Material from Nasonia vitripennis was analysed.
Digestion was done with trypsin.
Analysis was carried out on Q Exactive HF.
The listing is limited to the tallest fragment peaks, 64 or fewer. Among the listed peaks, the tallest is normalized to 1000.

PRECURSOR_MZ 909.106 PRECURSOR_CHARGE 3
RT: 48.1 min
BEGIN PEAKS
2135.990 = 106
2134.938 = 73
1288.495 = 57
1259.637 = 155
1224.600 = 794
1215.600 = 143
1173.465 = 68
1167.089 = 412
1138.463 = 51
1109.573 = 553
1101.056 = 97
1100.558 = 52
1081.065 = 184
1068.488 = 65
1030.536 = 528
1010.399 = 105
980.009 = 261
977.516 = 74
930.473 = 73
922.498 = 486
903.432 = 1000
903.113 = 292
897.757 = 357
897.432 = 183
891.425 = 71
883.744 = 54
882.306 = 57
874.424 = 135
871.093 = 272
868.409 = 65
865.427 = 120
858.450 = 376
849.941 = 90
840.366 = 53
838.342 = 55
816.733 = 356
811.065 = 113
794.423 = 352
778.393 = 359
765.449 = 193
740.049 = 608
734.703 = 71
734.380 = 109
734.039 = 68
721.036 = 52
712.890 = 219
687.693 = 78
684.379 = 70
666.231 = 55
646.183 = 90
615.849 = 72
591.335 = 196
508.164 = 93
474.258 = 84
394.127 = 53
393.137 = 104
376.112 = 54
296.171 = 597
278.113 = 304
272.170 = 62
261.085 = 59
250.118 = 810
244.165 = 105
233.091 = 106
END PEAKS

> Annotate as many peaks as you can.
272.170 is y2 +PR | 591.335 is y4 +RY | 296.171 is y4²⁺ | 474.258 is y8²⁺ | 615.849 is y11²⁺ +ALV | 684.379 is y12²⁺ +H | 712.890 is y13²⁺ +G | 794.423 is y14²⁺ +Y | 858.450 is y15²⁺ +Q | 922.498 is y16²⁺ +K | 980.009 is y17²⁺ +D | 1030.536 is y18²⁺ +T | 1081.065 is y19²⁺ +T | 1109.573 is y20²⁺ +G | 1167.089 is y21²⁺ +D | 778.393 is y21³⁺ | 1224.600 is y22²⁺ +D | 816.733 is y22³⁺ | 278.113 is b2 +NY | 393.137 is b3 +D | 508.164 is b4 +D | 666.231 is b6 +GT | 882.306 is b8 +TD | 1010.399 is b9 +K | 1138.463 is b10 +Q | 840.366 is b15²⁺ | 2134.938 is b20 | 930.473 is y8-NH3 | 849.941 is y15-NH3²⁺ | 1100.558 is y20-H2O²⁺ | 1101.056 is y20-NH3²⁺ | 1215.600 is y22-H2O²⁺ | 261.085 is b2-NH3 | 376.112 is b3-NH3 | 250.118 is a2 | 903.432 is precursor-NH3³⁺

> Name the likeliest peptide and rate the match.
NYDDGTTDKQYGHALVAGIDRYPR
How sure: firm, 99%
Runners-up: none